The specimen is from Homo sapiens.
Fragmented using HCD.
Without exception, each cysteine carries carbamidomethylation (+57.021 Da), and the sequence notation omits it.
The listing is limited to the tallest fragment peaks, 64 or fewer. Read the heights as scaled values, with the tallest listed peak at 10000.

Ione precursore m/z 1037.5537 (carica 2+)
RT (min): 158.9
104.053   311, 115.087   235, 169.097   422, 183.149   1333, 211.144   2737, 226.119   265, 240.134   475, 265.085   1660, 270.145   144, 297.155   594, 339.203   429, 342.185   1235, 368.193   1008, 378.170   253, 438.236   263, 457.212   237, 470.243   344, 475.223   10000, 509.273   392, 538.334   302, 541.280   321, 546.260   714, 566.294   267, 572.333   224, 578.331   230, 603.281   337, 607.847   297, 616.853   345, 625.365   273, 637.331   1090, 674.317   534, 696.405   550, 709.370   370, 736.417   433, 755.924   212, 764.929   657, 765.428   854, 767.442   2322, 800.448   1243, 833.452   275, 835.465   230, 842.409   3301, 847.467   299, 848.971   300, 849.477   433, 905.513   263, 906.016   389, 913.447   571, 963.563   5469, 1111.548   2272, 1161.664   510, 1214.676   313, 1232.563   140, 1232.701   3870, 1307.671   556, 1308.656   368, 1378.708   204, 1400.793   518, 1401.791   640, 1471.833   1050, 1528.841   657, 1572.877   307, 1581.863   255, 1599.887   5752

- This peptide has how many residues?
  Peptide length = 23 residues.

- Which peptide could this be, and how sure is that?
    KPAAGLSAAPVPTAPAAGAPLMD, 99%

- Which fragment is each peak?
  immonium M at 104.053, PA internal at 169.097, PL-CO internal at 183.149, PL internal at 211.144, GAP internal at 226.119, PAA internal at 240.134, y2 at 265.085, PTA internal at 270.145, PAAG internal at 297.155, AAPV internal at 339.203, PLM internal at 342.185, PAAGA internal at 368.193, y3 at 378.170, PTAPA internal at 438.236, y4-H2O at 457.212, y4 at 475.223, PTAPAA internal at 509.273, b6 at 538.334, y5 at 546.260, b13-H2O++ at 572.333, y6 at 603.281, b14-H2O++ at 607.847, b14++ at 616.853, b7 at 625.365, y7 at 674.317, b8 at 696.405, b17++ at 736.417, b18-H2O++ at 755.924, b18++ at 764.929, b18++ 13C at 765.428, b9 at 767.442, b19++ at 800.448, y9 at 842.409, b10-NH3 at 847.467, b20++ at 848.971, b20++ 13C at 849.477, b21++ at 905.513, b21++ 13C at 906.016, y10 at 913.447, b11 at 963.563, y12 at 1111.548, b13 at 1161.664, b14 at 1232.701, y14 at 1307.671, y15 at 1378.708, b16 at 1400.793, b16 13C at 1401.791, b17 at 1471.833, b18 at 1528.841, b19-H2O at 1581.863, b19 at 1599.887